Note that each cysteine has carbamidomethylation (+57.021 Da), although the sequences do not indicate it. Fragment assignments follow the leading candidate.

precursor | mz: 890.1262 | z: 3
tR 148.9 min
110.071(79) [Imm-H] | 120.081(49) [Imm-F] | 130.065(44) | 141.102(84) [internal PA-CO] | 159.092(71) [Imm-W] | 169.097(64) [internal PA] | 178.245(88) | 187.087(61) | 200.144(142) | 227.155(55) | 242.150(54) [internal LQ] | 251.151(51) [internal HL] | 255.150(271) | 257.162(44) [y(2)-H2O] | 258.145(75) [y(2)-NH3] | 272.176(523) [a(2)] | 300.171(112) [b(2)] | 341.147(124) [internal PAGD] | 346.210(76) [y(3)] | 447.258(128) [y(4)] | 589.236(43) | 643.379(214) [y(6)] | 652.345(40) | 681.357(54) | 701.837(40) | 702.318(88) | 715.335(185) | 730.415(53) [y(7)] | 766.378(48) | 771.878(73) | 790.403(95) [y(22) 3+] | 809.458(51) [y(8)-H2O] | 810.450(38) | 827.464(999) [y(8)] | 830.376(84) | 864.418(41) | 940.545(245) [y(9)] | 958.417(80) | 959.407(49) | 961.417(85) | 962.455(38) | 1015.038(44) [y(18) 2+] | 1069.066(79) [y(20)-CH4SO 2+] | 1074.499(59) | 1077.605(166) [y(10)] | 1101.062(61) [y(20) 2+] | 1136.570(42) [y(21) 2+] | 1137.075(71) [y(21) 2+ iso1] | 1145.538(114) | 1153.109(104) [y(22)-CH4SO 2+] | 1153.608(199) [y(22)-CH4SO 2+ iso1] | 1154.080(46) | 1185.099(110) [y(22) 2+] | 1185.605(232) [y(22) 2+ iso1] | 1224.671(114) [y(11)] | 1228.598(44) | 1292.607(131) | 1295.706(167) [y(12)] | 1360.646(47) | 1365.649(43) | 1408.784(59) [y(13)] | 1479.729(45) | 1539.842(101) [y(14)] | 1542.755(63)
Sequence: WLPAGDTM(ox)LQMIAFHLPSPVTAQK (0.90); else WLPAGDTMLQM(ox)IAFHLPSPVTAQK (0.10)
Same sequence; the site is what is uncertain.
Modified residues: oxidation on M8; Calculated mass: 2667.3553 Da; Precursor error: +0.6 ppm; Intensity explained: 68%; Bond coverage: 15 of 23; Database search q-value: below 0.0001; Species: Caenorhabditis elegans; Residues whose order the peaks leave open: W1-L2, G5-D6, T7-Q10, P19-V20, A22-K24

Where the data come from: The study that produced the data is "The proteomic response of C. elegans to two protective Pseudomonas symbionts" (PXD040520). Species: Caenorhabditis elegans. Experimental condition: material: whole body; genotype: wild type; treatment: Pseudomonas lurida MYb11; time: 12 h post L4 (young adult); medium: peptone-free medium plates. Proteolysis was carried out with trypsin. Spectra were recorded on Orbitrap Fusion Lumos using HCD fragmentation.